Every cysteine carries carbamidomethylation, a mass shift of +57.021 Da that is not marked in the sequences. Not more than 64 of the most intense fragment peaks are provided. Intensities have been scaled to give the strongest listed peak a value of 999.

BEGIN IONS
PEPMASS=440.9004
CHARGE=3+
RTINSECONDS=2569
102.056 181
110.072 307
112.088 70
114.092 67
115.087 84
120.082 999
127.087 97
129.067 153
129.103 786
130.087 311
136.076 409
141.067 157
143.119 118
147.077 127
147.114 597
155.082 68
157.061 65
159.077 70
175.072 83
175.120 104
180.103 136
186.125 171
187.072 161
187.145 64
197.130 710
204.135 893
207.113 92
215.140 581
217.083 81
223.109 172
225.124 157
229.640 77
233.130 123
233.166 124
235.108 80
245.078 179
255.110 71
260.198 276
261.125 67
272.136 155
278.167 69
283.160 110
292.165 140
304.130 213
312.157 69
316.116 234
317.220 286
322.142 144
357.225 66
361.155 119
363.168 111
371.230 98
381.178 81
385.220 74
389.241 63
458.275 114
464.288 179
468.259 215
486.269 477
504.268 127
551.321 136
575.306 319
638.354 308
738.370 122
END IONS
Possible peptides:
1. N(+0.98)RLTPYADELK, probability 99%
PTMs: deamidation on N1
Precursor error: +5.5 ppm
Backbone bonds with an ion: 9 of 10
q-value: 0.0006
Species: Equus caballus
Observed mass: 1319.679 Da
Peak labels:
147.11 y1
260.20 y2
389.24 y3
504.27 y4
575.31 y5
738.37 y6
272.14 b2
385.22 b3
486.27 b4
292.17 b5++
129.10 y1-H2O
130.09 y1-NH3
371.23 y3-H2O
255.11 b2-NH3
468.26 b4-H2O
283.16 b5-H2O++
357.23 a3
458.28 a4
316.12 int ADE
102.06 immonium E
112.09 immonium R-NH3
136.08 immonium Y

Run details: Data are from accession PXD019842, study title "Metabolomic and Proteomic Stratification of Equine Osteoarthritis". The sample is from Equus caballus. The peptides result from digestion with trypsin. Tandem mass spectra were obtained on Q Exactive.